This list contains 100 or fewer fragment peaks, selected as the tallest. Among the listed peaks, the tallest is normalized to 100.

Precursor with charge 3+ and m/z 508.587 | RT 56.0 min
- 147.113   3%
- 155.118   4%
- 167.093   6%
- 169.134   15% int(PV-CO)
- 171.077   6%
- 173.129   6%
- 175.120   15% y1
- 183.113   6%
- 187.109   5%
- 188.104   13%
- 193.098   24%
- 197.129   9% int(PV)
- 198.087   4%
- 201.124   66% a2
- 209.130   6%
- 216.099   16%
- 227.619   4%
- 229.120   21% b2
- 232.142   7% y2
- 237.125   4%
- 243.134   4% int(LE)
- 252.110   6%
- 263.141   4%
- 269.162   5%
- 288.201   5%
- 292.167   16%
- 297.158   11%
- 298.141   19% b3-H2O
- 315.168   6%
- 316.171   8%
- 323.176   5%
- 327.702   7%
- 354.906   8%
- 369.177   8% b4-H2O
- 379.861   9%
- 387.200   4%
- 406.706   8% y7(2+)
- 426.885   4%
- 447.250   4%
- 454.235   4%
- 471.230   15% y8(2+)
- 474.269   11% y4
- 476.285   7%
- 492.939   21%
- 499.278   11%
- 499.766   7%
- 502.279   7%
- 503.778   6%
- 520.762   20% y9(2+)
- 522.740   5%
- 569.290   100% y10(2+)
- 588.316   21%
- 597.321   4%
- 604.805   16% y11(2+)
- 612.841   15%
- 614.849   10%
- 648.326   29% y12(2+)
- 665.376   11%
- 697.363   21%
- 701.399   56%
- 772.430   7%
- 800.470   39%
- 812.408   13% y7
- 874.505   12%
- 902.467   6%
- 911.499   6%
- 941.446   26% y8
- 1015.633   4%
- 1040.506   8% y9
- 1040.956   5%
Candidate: DLSAPVEGSH[Carbamidomethyl]LEGR (70%)
Precursor neutral mass: 1522.739 Da

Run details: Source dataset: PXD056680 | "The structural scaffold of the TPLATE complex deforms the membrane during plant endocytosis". Sample from Arabidopsis thaliana. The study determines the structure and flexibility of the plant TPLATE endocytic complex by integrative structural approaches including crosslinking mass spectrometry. Peptides were generated by digestion with trypsin.